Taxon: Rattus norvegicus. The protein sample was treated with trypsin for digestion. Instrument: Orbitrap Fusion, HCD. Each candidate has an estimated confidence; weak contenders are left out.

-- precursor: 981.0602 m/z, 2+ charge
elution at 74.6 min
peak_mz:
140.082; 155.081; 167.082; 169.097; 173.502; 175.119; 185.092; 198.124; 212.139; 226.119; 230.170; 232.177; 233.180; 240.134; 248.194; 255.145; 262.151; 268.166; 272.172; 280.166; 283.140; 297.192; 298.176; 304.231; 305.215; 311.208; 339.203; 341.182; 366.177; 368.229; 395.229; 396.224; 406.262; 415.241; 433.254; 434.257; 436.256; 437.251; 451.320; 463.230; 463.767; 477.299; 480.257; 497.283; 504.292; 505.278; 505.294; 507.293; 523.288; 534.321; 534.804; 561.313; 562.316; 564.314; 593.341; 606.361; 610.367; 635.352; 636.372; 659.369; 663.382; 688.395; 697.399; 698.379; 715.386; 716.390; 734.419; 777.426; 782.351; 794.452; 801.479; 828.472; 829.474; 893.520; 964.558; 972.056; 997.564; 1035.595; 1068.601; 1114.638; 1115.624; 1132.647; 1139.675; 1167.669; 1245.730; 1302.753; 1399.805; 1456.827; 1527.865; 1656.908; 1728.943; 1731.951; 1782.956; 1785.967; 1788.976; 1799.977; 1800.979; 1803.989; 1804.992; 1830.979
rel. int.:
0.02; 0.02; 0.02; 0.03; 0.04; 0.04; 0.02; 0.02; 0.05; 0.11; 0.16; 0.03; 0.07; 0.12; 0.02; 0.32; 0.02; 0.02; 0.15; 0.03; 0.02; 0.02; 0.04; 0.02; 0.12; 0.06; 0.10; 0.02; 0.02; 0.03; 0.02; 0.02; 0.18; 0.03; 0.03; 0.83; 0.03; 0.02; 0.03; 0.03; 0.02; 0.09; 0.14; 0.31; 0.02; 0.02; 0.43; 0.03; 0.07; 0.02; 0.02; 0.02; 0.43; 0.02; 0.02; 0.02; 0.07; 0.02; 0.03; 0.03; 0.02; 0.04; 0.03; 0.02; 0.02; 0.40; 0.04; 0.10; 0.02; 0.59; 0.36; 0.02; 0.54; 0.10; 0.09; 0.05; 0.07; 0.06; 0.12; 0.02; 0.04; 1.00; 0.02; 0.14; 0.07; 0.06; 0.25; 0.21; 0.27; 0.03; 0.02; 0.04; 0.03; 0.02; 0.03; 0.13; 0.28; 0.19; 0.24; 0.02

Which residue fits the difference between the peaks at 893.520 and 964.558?
They sit 71.038 apart, and that matches alanine (A) (residue mass 71.037).

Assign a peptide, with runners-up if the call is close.
(tmtpro)-EAGPGLPAAVPSLPQPR [0.99]

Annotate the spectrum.
175.119 (y1); 272.172 (y2); 497.283 (y4); 610.367 (y5); 697.399 (y6); 794.452 (y7); 893.520 (y8); 964.558 (y9); 1035.595 (y10); 1132.647 (y11); 1245.730 (y12); 1302.753 (y13); 1399.805 (y14); 1456.827 (y15); 1527.865 (y16); 434.257 (b1); 505.294 (b2); 562.316 (b3); 659.369 (b4); 716.390 (b5); 829.474 (b6); 997.564 (b8); 1068.601 (b9); 1167.669 (b10); 255.145 (y2-NH3); 480.257 (y4-NH3); 593.341 (y5-NH3); 777.426 (y7-NH3); 1114.638 (y11-H2O); 1115.624 (y11-NH3); 698.379 (b5-H2O); 406.262 (a1); 477.299 (a2); 534.321 (a3); 688.395 (a5); 801.479 (a6); 1139.675 (a10); 972.056 (prec-H2O^2); 155.081 (internal GP); 167.082 (internal PS-H2O); 169.097 (internal PA); 185.092 (internal PS); 198.124 (internal PQ-CO); 226.119 (internal PQ); 240.134 (internal PAA); 268.166 (internal PGL); 280.166 (internal PSL-H2O); 283.140 (internal AGPG); 298.176 (internal PSL); 339.203 (internal LPQ); 395.229 (internal PSLP); 436.256 (internal LPQP); 507.293 (internal PGLPAA); 523.288 (internal PSLPQ); 305.215 (intact tag)

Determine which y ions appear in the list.
y1, y2, y4, y5, y6, y7, y8, y9, y10, y11, y12, y13, y14, y15 and y16.